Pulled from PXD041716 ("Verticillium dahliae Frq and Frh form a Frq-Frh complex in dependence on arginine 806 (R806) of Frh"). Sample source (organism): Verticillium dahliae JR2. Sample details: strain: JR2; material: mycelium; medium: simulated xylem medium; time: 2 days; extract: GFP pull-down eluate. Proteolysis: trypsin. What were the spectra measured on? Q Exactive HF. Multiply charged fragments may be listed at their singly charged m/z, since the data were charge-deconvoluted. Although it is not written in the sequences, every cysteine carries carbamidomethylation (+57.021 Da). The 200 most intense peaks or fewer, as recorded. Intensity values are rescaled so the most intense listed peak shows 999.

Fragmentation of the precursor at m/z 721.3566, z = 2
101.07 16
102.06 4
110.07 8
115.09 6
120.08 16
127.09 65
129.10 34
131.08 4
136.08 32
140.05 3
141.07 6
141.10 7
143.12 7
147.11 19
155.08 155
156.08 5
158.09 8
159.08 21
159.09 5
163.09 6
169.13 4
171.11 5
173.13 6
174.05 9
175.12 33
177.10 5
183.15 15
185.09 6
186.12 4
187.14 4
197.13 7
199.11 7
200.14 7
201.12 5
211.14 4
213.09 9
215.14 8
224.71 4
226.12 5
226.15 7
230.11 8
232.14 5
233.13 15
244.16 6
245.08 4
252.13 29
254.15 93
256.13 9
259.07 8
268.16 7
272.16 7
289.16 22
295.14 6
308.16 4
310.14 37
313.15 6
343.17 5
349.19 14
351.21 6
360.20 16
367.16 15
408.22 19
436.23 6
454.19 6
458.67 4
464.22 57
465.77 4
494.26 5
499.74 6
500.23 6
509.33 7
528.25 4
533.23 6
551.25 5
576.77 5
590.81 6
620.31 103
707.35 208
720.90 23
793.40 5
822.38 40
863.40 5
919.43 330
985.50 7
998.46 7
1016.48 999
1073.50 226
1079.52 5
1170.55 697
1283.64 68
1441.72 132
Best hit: GTLPGPPDSPYAGGR, 0.99
Modifications: none
Molecular formula: C63H96N18O21
Monoisotopic mass: 1440.6997 Da
Cleavages seen: 12 of 14
Measured neutral mass: 1440.699 Da
Order not shown by the fragments: G1-T2, P10-Y11
Fragment matches: 175.12: y1, 232.14: y2, 289.16: y3, 360.20: y4, 620.31: y6, 707.35: y7, 822.38: y8, 919.43: y9, 1016.48: y10, 1073.50: y11, 1170.55: y12, 1283.64: y13, 159.08: b2, 158.09: y1-NH3, 998.46: y10-H2O, 499.74: y10-H2O^2, 500.23: y10-NH3^2, 528.25: y11-H2O^2, 576.77: y12-H2O^2, 141.07: b2-H2O, 254.15: b3-H2O, 351.21: b4-H2O, 408.22: b5-H2O, 131.08: a2, 244.16: a3, 127.09: internal PG-CO, 155.08: internal PG, 183.15: internal LP-CO, 185.09: internal SP, 197.13: internal TL-H2O, 211.14: internal LP, 213.09: internal PD, 215.14: internal TL, 252.13: internal PGP, 268.16: internal LPG, 310.14: internal PPD, 349.19: internal PGPP, 367.16: internal GPPD, 464.22: internal PGPPD, 551.25: internal PGPPDS, 136.08: immonium Y, 156.08: internal PG+i